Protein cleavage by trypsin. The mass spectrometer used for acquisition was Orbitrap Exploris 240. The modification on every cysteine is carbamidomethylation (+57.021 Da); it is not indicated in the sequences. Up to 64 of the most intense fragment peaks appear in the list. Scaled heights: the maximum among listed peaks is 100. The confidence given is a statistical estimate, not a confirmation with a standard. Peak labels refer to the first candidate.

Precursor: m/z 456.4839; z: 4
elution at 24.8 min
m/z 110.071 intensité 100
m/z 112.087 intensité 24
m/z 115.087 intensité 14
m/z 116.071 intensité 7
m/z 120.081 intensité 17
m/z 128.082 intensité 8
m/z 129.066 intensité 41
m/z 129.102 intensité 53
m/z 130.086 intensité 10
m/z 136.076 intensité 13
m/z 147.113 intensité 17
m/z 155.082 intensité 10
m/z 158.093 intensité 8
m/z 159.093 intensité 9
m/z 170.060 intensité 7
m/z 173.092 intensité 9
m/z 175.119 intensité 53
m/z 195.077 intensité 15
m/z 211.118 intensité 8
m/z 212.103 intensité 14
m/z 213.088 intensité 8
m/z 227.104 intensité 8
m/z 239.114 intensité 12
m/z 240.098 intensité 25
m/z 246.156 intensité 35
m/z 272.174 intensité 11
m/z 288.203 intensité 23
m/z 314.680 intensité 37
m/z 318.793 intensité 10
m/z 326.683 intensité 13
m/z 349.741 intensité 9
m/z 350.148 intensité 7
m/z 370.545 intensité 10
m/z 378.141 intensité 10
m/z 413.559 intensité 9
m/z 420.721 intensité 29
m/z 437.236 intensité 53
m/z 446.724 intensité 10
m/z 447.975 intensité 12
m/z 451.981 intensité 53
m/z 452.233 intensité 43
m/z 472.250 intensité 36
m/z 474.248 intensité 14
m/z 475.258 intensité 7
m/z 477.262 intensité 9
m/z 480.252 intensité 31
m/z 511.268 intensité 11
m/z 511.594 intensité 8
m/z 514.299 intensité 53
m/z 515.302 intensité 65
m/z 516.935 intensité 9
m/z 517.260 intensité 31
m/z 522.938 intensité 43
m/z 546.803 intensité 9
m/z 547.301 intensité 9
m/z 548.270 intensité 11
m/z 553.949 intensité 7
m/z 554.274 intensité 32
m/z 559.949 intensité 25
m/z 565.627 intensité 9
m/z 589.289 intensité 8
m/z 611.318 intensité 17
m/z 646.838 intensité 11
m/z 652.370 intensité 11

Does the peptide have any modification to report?
None.

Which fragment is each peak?
175.119 (y1), 246.156 (y2), 472.250 (y4), 314.680 (y5^2), 420.721 (y7^2), 477.262 (y8^2), 370.545 (y9^3), 413.559 (y10^3), 437.236 (y11^3), 480.252 (y12^3), 522.938 (y13^3), 565.627 (y14^3), 158.093 (y1-NH3), 546.803 (y9-NH3^2), 646.838 (y11-NH3^2), 239.114 (b2-H2O), 240.098 (b2-NH3), 589.289 (b10-H2O^2), 451.981 (p-H2O^4), 452.233 (p-NH3^4), 213.088 (int. PD), 227.104 (int. PE), 112.087 (imm R-NH3), 547.301 (y9-NH3^2 M+1)

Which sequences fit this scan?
{"QQQEAERLPDRPEAR": 0.99}